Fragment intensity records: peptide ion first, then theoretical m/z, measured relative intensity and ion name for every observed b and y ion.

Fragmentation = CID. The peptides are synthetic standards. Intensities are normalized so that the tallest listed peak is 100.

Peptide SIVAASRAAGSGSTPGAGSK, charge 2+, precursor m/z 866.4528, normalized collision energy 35
291.1663 5 y3
300.1918 2 b3
362.2034 3 y4
371.2289 2 b4
419.2249 5 y5
424.7090 3 y10^2
442.2660 3 b5
442.7511 1 b10^2
453.2198 1 y11^2
486.2671 3 b11^2
516.2776 66 y6
617.3253 8 y7
645.8235 3 y15^2
657.3441 1 b15^2
681.3420 3 y16^2
685.3992 12 b7
704.3574 3 y8
716.8606 7 y17^2
721.3734 1 b17^2
749.8840 2 b18^2
756.4363 9 b8
761.3788 10 y9
766.3948 11 y18^2
793.4001 3 b19^2
822.9368 3 y19^2
827.4734 25 b9
848.4108 100 y10
884.4948 9 b10
905.4323 11 y11
971.5269 11 b11
976.4694 8 y12
1028.5483 6 b12
1047.5065 8 y13
1115.5803 12 b13
1203.6077 4 y14
1216.6281 89 b14
1290.6396 7 y15
1361.6768 4 y16
1370.7023 4 b16
1432.7139 7 y17
1441.7394 13 b17
1498.7609 6 b18
1531.7823 2 y18
1585.7928 5 b19

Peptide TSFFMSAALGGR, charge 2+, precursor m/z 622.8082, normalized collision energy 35
189.0870 4 b2
232.1404 10 y2
272.6637 4 y6^2
289.1619 59 y3
316.1797 2 y7^2
336.1554 12 b3
381.7000 4 y8^2
402.2459 49 y4
455.2342 18 y9^2
473.2831 47 y5
483.2238 20 b4
528.7684 41 y10^2
544.3202 41 y6
572.2844 12 y11^2
614.2643 94 b5
631.3522 100 y7
701.2963 10 b6
762.3927 82 y8
772.3334 18 b7
843.3705 20 b8
909.4611 61 y9
956.4546 31 b9
1013.4761 12 b10
1056.5295 27 y10
1070.4976 6 b11

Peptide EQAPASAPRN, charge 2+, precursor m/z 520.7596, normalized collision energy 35
258.1085 10 b2
289.1619 4 y2
329.1456 12 b3
356.6905 90 y7^2
386.2146 100 y3
392.2090 33 y8^2
426.1983 4 b4
454.7329 57 b9^2
456.2383 10 y9^2
457.2518 78 y4
497.2354 10 b5
544.2838 45 y5
584.2675 2 b6
615.3209 8 y6
655.3046 16 b7
712.3737 73 y7
783.4108 22 y8
908.4584 6 b9

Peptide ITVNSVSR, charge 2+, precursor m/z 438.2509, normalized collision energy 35
175.1190 2 y1
215.1390 34 b2
262.1510 9 y2
331.1850 9 y6^2
361.2194 8 y3
381.7089 4 y7^2
428.2504 6 b4
448.2514 14 y4
515.2824 2 b5
562.2944 42 y5
614.3508 1 b6
661.3628 100 y6
762.4105 18 y7

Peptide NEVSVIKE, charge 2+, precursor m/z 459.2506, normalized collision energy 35
148.0604 13 y1
244.0928 55 b2
244.6576 6 y4^2
276.1554 31 y2
343.1612 52 b3
385.7240 18 b7^2
389.2395 18 y3
402.2291 2 y7^2
430.1932 8 b4
488.3079 10 y4
529.2617 7 b5
575.3399 82 y5
642.3457 31 b6
674.4083 100 y6
770.4407 20 b7
803.4509 2 y7

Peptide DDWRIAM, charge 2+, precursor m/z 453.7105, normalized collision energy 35
150.0583 35 y1
221.0954 19 y2
231.0612 21 b2
334.1795 8 y3
338.6836 5 y5^2
343.6665 4 b5^2
379.1850 40 b6^2
396.1971 3 y6^2
417.1405 10 b3
490.2806 19 y4
573.2416 14 b4
676.3599 47 y5
686.3256 33 b5
757.3628 100 b6

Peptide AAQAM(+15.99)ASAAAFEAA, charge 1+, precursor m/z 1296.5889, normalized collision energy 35
560.2497 2 b6
647.2817 3 b7
718.3188 9 b8
737.3464 3 y8
789.3560 19 b9
808.3835 4 y9
860.3931 41 b10
955.4189 2 y10
1007.4615 42 b11
1026.4561 4 y11
1136.5040 67 b12
1154.5146 3 y12
1207.5413 100 b13
1225.5518 2 y13

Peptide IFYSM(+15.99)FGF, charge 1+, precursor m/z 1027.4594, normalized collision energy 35
370.1761 5 y3
424.2231 3 b3
511.2551 7 b4
517.2115 24 y4
604.2436 30 y5
658.2905 61 b5
767.3069 93 y6
805.3589 100 b6
862.3804 82 b7
914.3753 9 y7

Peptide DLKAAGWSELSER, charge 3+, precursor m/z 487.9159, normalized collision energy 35
175.1190 8 y1
229.1183 12 b2
252.6425 9 y4^2
304.1616 14 y2
317.1638 7 y5^2
357.2133 38 b3
360.6798 37 y6^2
371.6978 28 b7^2
391.1936 97 y3
415.2138 30 b8^2
428.2504 4 b4
453.7194 10 y7^2
479.7351 47 b9^2
482.2302 5 y8^2
499.2875 9 b5
504.2776 76 y4
517.7487 3 y9^2
536.2771 100 b10^2
553.2673 6 y10^2
556.3090 8 b6
579.7931 23 b11^2
617.3148 31 y11^2
633.3203 29 y5
644.3144 7 b12^2
673.8568 2 y12^2
720.3522 19 y6
742.3882 28 b7
829.4203 9 b8
958.4629 16 b9

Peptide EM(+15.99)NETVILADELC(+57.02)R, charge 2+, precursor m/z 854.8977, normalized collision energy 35
335.1496 7 y2
391.1282 1 b3
448.2337 7 y3
520.1708 3 b4
577.2762 18 y4
595.3159 2 y10^2
621.2184 4 b5
692.3032 56 y5
716.8586 1 y12^2
720.2869 15 b6
763.3403 92 y6
790.3763 2 y13^2
833.3710 20 b7
876.4244 99 y7
946.4550 17 b8
989.5084 100 y8
1017.4921 15 b9
1088.5769 24 y9
1132.5190 4 b10
1189.6245 22 y10
1261.5616 3 b11
1318.6671 3 y11
1374.6458 4 b12
1432.7101 7 y12
1534.6764 3 b13

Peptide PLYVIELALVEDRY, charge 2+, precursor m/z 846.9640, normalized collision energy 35
338.1823 5 y2
374.2074 10 b3
453.2092 10 y3
473.2758 14 b4
582.2518 34 y4
586.3599 10 b5
610.8297 2 y10^2
681.3203 38 y5
715.4025 19 b6
741.8956 2 y12^2
756.4271 100 b13^2
794.4043 40 y6
828.4866 18 b7
865.4414 36 y7
899.5237 38 b8
978.5255 21 y8
1012.6077 29 b9
1107.5681 31 y9
1111.6761 21 b10
1220.6521 24 y10
1240.7188 6 b11
1319.7206 9 y11
1355.7457 2 b12
1482.7838 9 y12

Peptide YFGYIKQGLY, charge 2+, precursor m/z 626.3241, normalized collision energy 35
182.0812 7 y1
295.1652 4 y2
311.1390 27 b2
368.1605 25 b3
442.7475 1 y7^2
471.2582 3 y8^2
479.2451 7 b8^2
480.2453 10 y4
531.2238 26 b4
535.7871 61 b9^2
544.7924 16 y9^2
608.3402 70 y5
644.3079 33 b5
721.4243 75 y6
772.4028 6 b6
884.4876 15 y7
900.4614 6 b7
941.5091 100 y8
957.4828 11 b8
1070.5669 46 b9
1088.5775 5 y9

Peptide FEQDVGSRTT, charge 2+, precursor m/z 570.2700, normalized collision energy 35
221.1132 3 y2
277.1183 18 b2
377.2143 8 y3
405.1768 11 b3
432.2145 19 y8^2
460.2170 5 b8^2
464.2463 13 y4
496.7358 9 y9^2
510.7409 27 b9^2
520.2038 18 b4
521.2678 100 y5
619.2722 35 b5
620.3362 26 y6
676.2937 5 b6
735.3632 25 y7
763.3257 2 b7
863.4218 28 y8
919.4268 10 b8
1020.4745 2 b9

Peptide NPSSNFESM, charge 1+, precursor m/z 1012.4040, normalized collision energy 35
299.1350 1 b3
386.1670 5 b4
500.2100 11 b5
513.2014 5 y4
627.2443 8 y5
647.2784 42 b6
714.2763 17 y6
776.3210 67 b7
801.3083 11 y7
863.3530 39 b8
898.3611 100 y8